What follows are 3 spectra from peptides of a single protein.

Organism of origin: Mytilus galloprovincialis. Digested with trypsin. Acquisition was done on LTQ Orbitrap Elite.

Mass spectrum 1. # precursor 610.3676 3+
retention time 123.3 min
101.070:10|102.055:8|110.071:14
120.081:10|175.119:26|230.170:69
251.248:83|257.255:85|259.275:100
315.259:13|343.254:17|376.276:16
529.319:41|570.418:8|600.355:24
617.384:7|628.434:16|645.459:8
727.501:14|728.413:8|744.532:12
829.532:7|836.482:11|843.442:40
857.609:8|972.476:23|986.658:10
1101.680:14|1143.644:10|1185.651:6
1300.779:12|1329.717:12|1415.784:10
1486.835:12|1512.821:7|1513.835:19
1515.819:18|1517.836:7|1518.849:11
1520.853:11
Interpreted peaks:
101.070	imm Q
102.055	imm E
175.119	y1
230.170	tag ion
315.259	a1
343.254	b1
529.319	b3
570.418	internal IVK(tmt)
600.355	b4
628.434	y3-NH3
645.459	y3
727.501	y4-NH3
728.413	b5
744.532	y4
843.442	b6
857.609	y5
972.476	b7
986.658	y6
1101.680	y7
1300.779	y9
1486.835	y11
Potential peptides: {"(tmt)-LADAQDEIVK(tmt)LR": "near certain, 99%"}

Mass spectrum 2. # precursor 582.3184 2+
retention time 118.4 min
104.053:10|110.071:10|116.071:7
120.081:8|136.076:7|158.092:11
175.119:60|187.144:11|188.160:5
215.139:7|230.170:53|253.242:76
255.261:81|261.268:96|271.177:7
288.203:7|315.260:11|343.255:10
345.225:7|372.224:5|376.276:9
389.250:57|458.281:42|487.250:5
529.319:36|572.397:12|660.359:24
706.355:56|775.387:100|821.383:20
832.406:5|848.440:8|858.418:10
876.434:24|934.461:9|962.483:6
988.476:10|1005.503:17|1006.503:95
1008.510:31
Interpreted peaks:
104.053	imm M
158.092	y1-NH3
175.119	y1
187.144	internal TL-CO
215.139	internal TL
230.170	tag ion
271.177	y2-NH3
288.203	y2
315.260	a1
343.255	b1
372.224	y3-NH3
389.250	y3
458.281	b2
487.250	y4-NH3
529.319	b3
660.359	b4
706.355	y6
775.387	b5
821.383	y7
848.440	a6
858.418	b6-H2O
876.434	b6
Potential peptides: {"(tmt)-LDAMDTLR": "near certain, 99%"}

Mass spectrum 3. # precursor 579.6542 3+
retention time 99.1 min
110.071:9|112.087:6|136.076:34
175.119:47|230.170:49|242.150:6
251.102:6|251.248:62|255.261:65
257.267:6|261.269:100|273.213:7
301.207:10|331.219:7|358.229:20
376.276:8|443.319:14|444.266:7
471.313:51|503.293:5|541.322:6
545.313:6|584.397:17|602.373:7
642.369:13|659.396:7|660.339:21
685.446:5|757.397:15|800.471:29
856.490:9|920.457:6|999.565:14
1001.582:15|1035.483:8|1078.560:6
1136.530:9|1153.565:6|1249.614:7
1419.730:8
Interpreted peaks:
112.087	imm R-NH3
136.076	imm Y
175.119	y1
230.170	tag ion
273.213	a1
301.207	b1
331.219	y2
358.229	b2
443.319	a3
471.313	b3
541.322	y4-NH3
584.397	b4
642.369	y5-NH3
659.396	y5
685.446	b5
757.397	y6-NH3
800.471	b6
920.457	y7-NH3
1035.483	y8-NH3
1078.560	b8
1136.530	y9-NH3
1153.565	y9
1249.614	y10-NH3
1419.730	y12-NH3
Potential peptides: {"(tmt)-AGLLTDYDTQVRR": "near certain, 99%"}

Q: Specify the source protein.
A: Mitochondria-eating protein (MGAL_10B062351, A0A8B6E895).

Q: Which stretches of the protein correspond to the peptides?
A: AGLLTDYDTQVRR (190-202), LADAQDEIVKLR (244-255), LDAMDTLR (334-341).

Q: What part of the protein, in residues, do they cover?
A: Coverage: 33 of 810 residues, 4%.